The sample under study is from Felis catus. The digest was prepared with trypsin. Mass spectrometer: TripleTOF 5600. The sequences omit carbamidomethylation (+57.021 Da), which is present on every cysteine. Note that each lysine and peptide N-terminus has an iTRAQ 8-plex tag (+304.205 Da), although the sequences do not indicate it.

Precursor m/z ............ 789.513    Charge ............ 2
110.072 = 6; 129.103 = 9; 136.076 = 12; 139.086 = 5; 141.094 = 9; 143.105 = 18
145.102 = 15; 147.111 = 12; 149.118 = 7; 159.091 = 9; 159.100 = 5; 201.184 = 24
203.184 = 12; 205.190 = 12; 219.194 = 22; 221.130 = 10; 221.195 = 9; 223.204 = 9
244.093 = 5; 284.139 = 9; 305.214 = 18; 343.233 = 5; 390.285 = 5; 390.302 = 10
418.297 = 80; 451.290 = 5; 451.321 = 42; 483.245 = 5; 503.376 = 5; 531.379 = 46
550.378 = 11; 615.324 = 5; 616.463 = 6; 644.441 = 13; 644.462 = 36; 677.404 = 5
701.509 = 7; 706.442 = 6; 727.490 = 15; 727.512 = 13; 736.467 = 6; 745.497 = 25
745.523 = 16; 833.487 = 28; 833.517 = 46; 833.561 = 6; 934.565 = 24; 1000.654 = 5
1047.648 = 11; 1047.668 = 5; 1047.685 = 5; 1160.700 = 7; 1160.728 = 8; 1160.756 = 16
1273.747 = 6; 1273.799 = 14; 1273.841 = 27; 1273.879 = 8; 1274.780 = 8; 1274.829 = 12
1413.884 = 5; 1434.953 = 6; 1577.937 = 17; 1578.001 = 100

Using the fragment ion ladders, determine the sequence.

The 2+ precursor at m/z 789.513 corresponds to a neutral mass of 1577.011 Da.

The y ions, taken from the C-terminus, build up from water plus a proton (19.018):
y1 451.321: +432.303 = K(+304.21)
y2 550.378: +99.057 = V
y3 736.467: +186.089 = W
y4 833.517: +97.050 = P
y5 934.565: +101.048 = T
y6 1047.648: +113.083 = L/I
y7 1160.728: +113.080 = L/I
Spacing between the final y ion and MH+: 417.29 = L/I with the terminal +304.21

From the N-terminus, the b series, with one proton (1.007) as its origin:
b1 418.297: +417.290 = L/I with the terminal +304.21
b2 531.379: +113.082 = L/I
b3 644.462: +113.083 = L/I
b4 745.523: +101.061 = T

Match: LLLTPWVK, calculated mass 1577.017 Da. These steps cannot tell L from I.

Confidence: almost certain
Interpreted peaks: immonium W 159.091; whole tag 305.214; a1 390.302; b1 418.297; y1 451.321; b2 531.379; y2 550.378; a3 616.463; b3 644.462; b4-H2O 727.512; y3 736.467; b4 745.523; y4 833.517; y5 934.565; y6 1047.648; y7 1160.728